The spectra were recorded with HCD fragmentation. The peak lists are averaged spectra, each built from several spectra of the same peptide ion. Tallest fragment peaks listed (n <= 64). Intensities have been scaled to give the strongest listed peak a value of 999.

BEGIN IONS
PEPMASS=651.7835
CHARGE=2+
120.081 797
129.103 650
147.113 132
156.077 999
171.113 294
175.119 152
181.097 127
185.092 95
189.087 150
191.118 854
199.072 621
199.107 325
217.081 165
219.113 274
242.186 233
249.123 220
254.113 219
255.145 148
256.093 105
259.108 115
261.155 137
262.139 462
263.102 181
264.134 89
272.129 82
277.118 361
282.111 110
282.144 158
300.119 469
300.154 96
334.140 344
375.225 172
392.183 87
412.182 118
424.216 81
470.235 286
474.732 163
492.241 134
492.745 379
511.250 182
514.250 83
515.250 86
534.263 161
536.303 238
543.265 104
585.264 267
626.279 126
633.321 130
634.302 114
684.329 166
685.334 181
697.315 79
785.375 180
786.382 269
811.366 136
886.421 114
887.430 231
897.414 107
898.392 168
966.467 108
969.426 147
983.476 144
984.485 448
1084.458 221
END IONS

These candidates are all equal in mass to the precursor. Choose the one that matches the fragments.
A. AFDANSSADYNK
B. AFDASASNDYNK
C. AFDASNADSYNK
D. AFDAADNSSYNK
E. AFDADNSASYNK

Select C (AFDASNADSYNK). Looking at matched b and y ions, we get 9 for A, 9 for B, 12 for C, 9 for D and 10 for E.

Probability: 99%
Explained peaks: 120.08 is imm. F; 129.10 is y1-H2O; 147.11 is y1; 191.12 is a2; 219.11 is b2; 261.16 is y2; 334.14 is b3; 424.22 is y3; 511.25 is y4; 626.28 is y5; 697.32 is y6; 811.37 is y7; 898.39 is y8; 969.43 is y9; 1084.46 is y10